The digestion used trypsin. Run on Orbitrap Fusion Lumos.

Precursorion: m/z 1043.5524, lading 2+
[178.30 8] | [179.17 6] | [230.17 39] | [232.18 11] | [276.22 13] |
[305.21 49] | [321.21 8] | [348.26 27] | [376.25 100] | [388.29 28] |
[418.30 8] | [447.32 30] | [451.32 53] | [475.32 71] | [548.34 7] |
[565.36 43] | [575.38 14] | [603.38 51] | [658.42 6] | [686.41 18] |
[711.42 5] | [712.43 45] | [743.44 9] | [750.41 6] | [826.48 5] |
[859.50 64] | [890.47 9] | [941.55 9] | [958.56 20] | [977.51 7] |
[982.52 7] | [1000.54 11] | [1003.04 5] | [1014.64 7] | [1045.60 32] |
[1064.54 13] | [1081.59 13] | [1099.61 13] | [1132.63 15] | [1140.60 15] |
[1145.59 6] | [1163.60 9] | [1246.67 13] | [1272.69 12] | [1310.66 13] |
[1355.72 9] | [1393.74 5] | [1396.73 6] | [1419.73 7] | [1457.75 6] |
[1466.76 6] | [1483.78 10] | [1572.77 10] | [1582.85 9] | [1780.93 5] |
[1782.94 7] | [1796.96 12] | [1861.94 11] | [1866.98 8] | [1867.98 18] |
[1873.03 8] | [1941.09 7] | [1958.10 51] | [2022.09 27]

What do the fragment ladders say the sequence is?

Precursor: m/z 1043.5524; charge: 2+; neutral mass: 2085.090 Da.

For the y series, read from the C-terminus and start from water plus a proton (19.018):
y1 451.32: +432.30 = K(+304.21)
y2 565.36: +114.04 = N
y3 712.43: +147.07 = F
y4 859.50: +147.07 = F
y5 958.56: +99.06 = V
y6 1045.60: +87.04 = S
y7 1132.63: +87.03 = S
MH+ exceeds the last y ion by 953.47, corresponding to a gap, left open

Starting from a proton (1.007), the b series reads from the N-terminus:
b1 376.25: +375.24 = A with the terminal +304.21
b2 475.32: +99.07 = V
b3 603.38: +128.06 = Q
b4 750.41: +147.03 = M(+15.99)

The complement of y 1132.63 lies 204.06 from b 750.41: maybe C + T, or G + M(+15.99); order not shown

So far the sequence reads [+304.2071]-AVQM[+15.9949][204.06 Da]SSVFFNK[+304.2071], with masses in place of the unread parts.

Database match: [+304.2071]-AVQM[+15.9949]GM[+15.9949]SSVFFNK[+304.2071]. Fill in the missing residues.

GM[+15.9949] weighs 204.057, for the gap of 204.06.
Total: 2085.088 Da calculated, 2085.090 Da from the precursor.

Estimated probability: 99%
Identified fragments: 451.32 y1+ | 565.36 y2+ | 712.43 y3+ | 859.50 y4+ | 958.56 y5+ | 1045.60 y6+ | 1132.63 y7+ | 376.25 b1+ | 475.32 b2+ | 603.38 b3+ | 750.41 b4+ | 548.34 y2-NH3+ | 941.55 y5-NH3+ | 1272.69 y9-CH4SO+ | 1419.73 y10-CH4SO+ | 686.41 b4-CH4SO+ | 743.44 b5-CH4SO+ | 890.47 b6-CH4SO+ | 977.51 b7-CH4SO+ | 1064.54 b8-CH4SO+ | 1163.60 b9-CH4SO+ | 348.26 a1+ | 447.32 a2+ | 575.38 a3+ | 305.21 whole tag